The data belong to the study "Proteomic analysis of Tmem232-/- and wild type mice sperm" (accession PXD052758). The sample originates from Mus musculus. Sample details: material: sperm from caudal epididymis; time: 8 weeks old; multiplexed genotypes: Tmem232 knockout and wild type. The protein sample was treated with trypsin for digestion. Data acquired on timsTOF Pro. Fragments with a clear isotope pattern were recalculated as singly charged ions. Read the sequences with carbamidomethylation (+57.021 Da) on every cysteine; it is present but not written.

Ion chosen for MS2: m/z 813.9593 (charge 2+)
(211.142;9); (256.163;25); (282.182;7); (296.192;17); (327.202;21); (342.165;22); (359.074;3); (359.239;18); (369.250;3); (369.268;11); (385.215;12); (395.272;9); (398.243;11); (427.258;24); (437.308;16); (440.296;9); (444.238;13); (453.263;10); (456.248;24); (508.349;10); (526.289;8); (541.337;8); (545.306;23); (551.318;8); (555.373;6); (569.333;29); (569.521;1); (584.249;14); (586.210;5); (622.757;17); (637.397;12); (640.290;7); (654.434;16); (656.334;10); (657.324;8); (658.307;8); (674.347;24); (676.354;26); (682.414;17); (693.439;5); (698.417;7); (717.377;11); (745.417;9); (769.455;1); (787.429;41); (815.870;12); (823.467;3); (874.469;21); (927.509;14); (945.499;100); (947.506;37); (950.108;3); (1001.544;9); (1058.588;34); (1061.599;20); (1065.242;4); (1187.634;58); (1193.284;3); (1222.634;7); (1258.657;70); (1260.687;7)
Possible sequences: {"AALLAELASLEADALR": "almost certain, 99%"}
Modifications: none | Precursor mass error: +3.2 ppm | Explained intensity: 55% | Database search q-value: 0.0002 | From protein: UDP-N-acetylhexosamine pyrophosphorylase-like protein 1 (Uap1l1, Q3TW96) | Protein positions: 32-47 | Order taken from the database: A1-L3, A12-D13, A14-R16
Peaks accounted for: 359.239 [y3], 545.306 [y5], 674.347 [y6], 787.429 [y7], 874.469 [y8], 945.499 [y9], 1058.588 [y10], 1187.634 [y11], 1258.657 [y12], 256.163 [b3], 369.250 [b4], 569.333 [b6], 682.414 [b7], 456.248 [y4-H2O], 656.334 [y6-H2O], 657.324 [y6-NH3], 551.318 [b6-H2O], 541.337 [a6], 427.258 [int(LLAE)]